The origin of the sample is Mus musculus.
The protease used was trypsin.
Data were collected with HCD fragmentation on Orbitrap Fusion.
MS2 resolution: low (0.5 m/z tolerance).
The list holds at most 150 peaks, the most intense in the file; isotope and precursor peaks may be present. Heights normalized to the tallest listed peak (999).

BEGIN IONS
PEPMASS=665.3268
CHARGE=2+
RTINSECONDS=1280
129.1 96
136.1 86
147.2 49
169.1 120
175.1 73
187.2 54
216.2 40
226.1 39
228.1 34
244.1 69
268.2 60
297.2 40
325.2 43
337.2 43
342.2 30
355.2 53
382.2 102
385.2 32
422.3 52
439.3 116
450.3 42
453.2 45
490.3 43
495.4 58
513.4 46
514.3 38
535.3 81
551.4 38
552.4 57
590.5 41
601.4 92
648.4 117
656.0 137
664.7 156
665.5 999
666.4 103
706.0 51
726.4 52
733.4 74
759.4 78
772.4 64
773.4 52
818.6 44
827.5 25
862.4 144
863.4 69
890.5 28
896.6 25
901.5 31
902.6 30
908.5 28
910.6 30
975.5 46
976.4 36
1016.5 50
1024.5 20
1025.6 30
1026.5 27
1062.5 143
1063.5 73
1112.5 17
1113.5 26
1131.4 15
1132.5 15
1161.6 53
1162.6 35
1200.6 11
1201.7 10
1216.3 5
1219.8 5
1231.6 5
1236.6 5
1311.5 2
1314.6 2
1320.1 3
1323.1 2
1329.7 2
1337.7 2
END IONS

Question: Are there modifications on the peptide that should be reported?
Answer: None.

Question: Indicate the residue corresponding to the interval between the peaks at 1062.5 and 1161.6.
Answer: Difference 99.1, in line with valine (V) (residue mass 99.1).

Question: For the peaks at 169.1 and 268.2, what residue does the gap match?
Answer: Spacing 99.1 -> valine (V), residue mass 99.1.

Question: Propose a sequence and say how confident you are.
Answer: APVSICGGGENTPK (99%)

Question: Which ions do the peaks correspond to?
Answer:
129.1 → y1-H2O
147.2 → y1
169.1 → b2
226.1 → y2-H2O
244.1 → y2
268.2 → b3
337.2 → b4-H2O
355.2 → b4
450.3 → b5-H2O
759.4 → y8
862.4 → y9
863.4 → y9 iso1
975.5 → y10
976.4 → y10 iso1
1062.5 → y11
1063.5 → y11 iso1
1161.6 → y12
1162.6 → y12 iso1

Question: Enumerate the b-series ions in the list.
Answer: b2, b3 and b4.